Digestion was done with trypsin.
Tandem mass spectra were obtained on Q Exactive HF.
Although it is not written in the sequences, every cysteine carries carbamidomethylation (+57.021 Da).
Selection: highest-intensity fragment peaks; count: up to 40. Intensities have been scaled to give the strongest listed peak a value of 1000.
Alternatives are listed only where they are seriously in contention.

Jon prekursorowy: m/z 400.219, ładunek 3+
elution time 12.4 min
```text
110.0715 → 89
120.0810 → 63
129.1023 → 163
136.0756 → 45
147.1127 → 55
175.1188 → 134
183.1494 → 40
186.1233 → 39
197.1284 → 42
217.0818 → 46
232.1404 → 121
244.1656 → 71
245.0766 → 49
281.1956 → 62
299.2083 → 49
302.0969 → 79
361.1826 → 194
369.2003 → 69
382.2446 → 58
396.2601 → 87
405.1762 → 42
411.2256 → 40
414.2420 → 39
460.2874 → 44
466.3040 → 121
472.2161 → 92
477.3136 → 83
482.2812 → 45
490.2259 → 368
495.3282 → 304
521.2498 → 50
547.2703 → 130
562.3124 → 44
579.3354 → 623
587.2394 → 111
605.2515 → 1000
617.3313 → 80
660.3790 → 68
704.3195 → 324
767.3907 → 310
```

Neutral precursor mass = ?
1197.635 Da, which is the difference m/z − 1.00728 multiplied by 3.

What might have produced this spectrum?
GKLPVVDEEGR (confident, 99%)

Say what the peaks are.
175.1188  y1
232.1404  y2
361.1826  y3
490.2259  y4
605.2515  y5
704.3195  y6
186.1233  b2
299.2083  b3
396.2601  b4
495.3282  b5
472.2161  y4-H2O
587.2394  y5-H2O
562.3124  y10-H2O^2
281.1956  b3-H2O
477.3136  b5-H2O
411.2256  b8-NH3^2
197.1284  int PV
217.0818  int DE-CO
245.0766  int DE

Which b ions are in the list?
b2, b3, b4 and b5.

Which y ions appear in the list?
y1, y2, y3, y4, y5 and y6.